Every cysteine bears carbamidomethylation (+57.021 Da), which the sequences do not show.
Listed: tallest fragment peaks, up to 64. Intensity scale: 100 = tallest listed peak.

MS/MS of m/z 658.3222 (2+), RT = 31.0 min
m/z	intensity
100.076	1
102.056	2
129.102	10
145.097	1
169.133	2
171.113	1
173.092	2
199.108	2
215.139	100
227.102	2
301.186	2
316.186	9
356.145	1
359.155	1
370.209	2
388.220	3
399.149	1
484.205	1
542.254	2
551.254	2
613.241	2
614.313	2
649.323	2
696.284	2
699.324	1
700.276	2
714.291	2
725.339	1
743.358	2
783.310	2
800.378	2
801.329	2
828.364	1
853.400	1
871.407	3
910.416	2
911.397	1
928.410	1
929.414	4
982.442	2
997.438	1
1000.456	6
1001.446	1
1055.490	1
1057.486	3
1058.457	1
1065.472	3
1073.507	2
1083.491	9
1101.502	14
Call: ATKSPEEGAETPV 99%
Modified residues: none
Chemical formula: C55H90N14O23
Mass error: -0.4 ppm
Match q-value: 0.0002
From protein: Carbonyl reductase [NADPH] 1 (CBR1, P16152)
Protein positions: 240-252
Taxon: Homo sapiens
Measured neutral mass: 1314.630 Da
Stretches of unproven order: A1-T2, P5-E6, P12-V13
Matched peaks: {"215.14": "y2", "1101.50": "b11", "316.19": "y3", "1083.49": "b11-H2O", "1000.46": "b10", "388.22": "b4", "871.41": "b9", "910.42": "y9-H2O", "613.24": "internal PEEGAE", "743.36": "b7", "649.32": "precursor-H2O++", "982.44": "b10-H2O", "1073.51": "a11", "800.38": "b8", "102.06": "E immonium", "542.25": "b11-H2O++", "301.19": "b3", "227.10": "internal PE", "199.11": "internal TP", "370.21": "b4-H2O", "551.25": "b11++", "173.09": "b2", "614.31": "b6", "356.15": "internal PEE", "171.11": "internal TP-CO", "853.40": "b9-H2O", "145.10": "a2", "359.16": "internal GAET", "484.21": "internal PEEGA", "997.44": "y10-H2O", "725.34": "b7-H2O", "100.08": "y1-H2O"}

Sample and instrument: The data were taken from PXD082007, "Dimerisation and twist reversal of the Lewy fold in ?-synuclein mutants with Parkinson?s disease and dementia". The sample originates from Homo sapiens. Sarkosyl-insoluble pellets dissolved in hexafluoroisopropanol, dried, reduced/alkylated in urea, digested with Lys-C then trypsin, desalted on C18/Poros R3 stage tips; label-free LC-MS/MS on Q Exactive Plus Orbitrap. Recorded for this sample: material: brain; extract: sarkosyl-insoluble fraction; method: label-free LC-MS/MS, Q Exactive Plus. The protein sample was treated with trypsin for digestion. Ion dissociation was performed by HCD.